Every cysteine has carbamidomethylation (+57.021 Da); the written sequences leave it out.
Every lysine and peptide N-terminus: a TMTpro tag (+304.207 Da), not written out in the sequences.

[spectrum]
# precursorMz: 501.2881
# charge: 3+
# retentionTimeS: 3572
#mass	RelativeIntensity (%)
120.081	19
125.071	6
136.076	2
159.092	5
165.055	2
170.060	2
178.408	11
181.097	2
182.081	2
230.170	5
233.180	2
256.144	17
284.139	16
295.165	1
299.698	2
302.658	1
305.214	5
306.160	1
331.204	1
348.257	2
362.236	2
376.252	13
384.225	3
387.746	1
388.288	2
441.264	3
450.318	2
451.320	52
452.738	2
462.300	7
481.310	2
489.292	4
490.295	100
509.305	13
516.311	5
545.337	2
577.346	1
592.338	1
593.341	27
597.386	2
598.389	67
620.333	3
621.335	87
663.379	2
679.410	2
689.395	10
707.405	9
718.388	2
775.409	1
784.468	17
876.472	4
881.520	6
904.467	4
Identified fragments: 451.320 -> y_1 +K | 598.389 -> y_2 +F | 299.698 -> y_2²⁺ | 784.468 -> y_3 +W | 881.520 -> y_4 +P | 441.264 -> y_4²⁺ | 376.252 -> b_1 +A | 490.295 -> b_2 +N | 621.335 -> b_3 +M | 718.388 -> b_4 +P | 904.467 -> b_5 +W | 384.225 -> y_3-NH3²⁺ | 348.257 -> a_1 | 462.300 -> a_2 | 593.341 -> a_3 | 876.472 -> a_5 | 256.144 -> internal PW-CO | 284.139 -> internal PW | 120.081 -> Imm-F | 159.092 -> Imm-W | 305.214 -> intact tag
Proposed peptide: ANMPWFK
ID confidence: confident, 99%
Modifications: only the fixed ones; Calculated mass: 1500.8408 Da; Mass error: +1.1 ppm; Bonds covered: 6 of 6; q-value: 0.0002

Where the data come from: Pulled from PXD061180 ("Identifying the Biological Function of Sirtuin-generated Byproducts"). organism=Homo sapiens. Conditions of this sample: strain: HCT116; material: cell lysate; extract: soluble fraction after 48-58 °C heat gradient; multiplexed treatments: water control, O-acetyl-ADP-ribose, ADP-ribose, nicotinamide, NAD, AMP (1 mM each). Peptides were produced with trypsin as the protease. Acquired on Orbitrap Fusion Lumos with HCD.